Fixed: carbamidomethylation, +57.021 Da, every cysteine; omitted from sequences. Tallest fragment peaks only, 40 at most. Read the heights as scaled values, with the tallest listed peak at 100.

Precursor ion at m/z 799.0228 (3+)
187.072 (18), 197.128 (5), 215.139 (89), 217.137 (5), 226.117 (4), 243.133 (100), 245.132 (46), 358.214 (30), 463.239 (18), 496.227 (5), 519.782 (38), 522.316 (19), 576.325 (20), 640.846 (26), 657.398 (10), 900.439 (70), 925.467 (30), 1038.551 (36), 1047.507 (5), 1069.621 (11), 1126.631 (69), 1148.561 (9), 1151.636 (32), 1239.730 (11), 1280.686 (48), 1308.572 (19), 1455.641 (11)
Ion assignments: 496.23 y4; 900.44 y8; 1047.51 y9 +F; 1148.56 y10 +T; 1308.57 y11 +C; 1455.64 y12 +F; 243.13 b2 +LE; 215.14 a2
Peptide: LEAGGDYSFFCTFPGHISMMK (0.90)
PTMs: only the fixed ones
Calculated mass: 2394.0483 Da
Mass error: -0.7 ppm
Share of listed intensity explained: 39%
Bonds covered: 7 of 20
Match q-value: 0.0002
Species: Pseudomonas putida
Neutral mass: 2394.047 Da
Residues the ladder does not order: L1-E2, A3-F9, P14-I17, S18-K21

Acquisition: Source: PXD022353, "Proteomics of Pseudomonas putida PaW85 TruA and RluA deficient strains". Taxonomy: Pseudomonas putida KT2440. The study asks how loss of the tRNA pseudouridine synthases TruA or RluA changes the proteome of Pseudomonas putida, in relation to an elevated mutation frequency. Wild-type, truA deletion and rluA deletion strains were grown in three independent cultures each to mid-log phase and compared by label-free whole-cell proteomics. Sample details: strain: PaW85 (KT2440 isogenic); material: whole cells; genotype: wild type; medium: M9 glucose + casamino acids; time: mid-log phase. For digestion, trypsin was used. The instrument used was LTQ Orbitrap XL.